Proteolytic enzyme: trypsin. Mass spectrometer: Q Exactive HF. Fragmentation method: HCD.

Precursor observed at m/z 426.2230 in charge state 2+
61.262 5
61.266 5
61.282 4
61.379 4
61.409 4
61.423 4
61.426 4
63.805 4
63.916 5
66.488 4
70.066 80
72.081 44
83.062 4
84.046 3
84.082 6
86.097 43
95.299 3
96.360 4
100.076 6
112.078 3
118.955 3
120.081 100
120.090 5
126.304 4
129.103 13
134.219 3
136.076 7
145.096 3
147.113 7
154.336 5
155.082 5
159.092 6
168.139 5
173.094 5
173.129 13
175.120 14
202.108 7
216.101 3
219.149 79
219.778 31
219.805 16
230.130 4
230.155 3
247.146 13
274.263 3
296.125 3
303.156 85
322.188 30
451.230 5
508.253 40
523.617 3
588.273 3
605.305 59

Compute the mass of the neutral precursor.
850.431 Da, from (m/z − 1.00728) × 2.

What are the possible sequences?
FVPGEFR
Est. probability: 98%

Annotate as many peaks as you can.
70.066 is immonium P, 72.081 is immonium V, 84.046 is immonium E-H2O, 120.081 is immonium F, 155.082 is PG internal, 175.120 is y1, 219.149 is a2, 247.146 is b2, 303.156 is y5^2, 322.188 is y2, 451.230 is y3, 508.253 is y4, 588.273 is y5-NH3, 605.305 is y5

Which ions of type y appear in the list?
y1, y2, y3, y4 and y5.

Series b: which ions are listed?
b2.

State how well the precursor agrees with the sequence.
The error is -2.7 ppm relative to the theoretical m/z of 426.2241.

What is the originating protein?
Zormin, isoform J (zormin, M9PBJ1), residues 3199 to 3205 (shared; other genes: 1).